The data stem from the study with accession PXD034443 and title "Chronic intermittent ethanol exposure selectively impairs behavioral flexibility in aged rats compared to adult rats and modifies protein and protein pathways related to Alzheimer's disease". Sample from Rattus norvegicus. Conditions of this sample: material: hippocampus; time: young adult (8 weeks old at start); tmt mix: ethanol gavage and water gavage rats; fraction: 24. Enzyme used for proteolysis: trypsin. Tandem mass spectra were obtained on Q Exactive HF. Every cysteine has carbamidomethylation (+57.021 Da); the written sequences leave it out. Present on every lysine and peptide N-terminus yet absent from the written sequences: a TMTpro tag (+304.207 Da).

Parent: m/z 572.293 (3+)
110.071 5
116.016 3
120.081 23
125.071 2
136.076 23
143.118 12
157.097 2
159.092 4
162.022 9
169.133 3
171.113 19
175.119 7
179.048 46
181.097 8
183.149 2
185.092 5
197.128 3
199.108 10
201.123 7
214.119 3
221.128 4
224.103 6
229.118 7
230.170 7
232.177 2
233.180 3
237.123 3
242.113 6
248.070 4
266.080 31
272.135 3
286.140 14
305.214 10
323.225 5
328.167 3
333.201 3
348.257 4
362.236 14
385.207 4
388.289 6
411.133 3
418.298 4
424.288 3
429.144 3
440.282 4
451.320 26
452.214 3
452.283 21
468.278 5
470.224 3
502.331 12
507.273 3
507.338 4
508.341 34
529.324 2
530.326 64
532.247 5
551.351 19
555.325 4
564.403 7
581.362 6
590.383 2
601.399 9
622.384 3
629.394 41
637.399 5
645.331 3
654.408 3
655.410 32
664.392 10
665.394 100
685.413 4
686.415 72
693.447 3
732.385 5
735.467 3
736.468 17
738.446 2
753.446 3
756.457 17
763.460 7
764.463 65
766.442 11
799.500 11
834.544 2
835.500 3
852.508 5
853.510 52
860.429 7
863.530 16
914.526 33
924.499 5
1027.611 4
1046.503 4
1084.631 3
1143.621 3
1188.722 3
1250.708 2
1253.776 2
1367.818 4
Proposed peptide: GPAVGIDLGTTYSC (99%)
Theoretical neutral mass: 1713.8568 Da
Bond coverage: 11 of 13
Precursor neutral mass: 1713.857 Da
Order taken from the database: P2-A3
Labelled peaks: 136.076 (immonium Y), 179.048 (y1), 248.070 (y2-H2O), 266.080 (y2), 286.140 (GID internal), 305.214 (tag ion), 362.236 (b1), 385.207 (VGID internal), 411.133 (y3-H2O), 429.144 (y3), 502.331 (a3), 530.326 (b3), 601.399 (a4), 629.394 (b4), 686.415 (b5), 799.500 (b6), 914.526 (b7), 1027.611 (b8), 1084.631 (b9)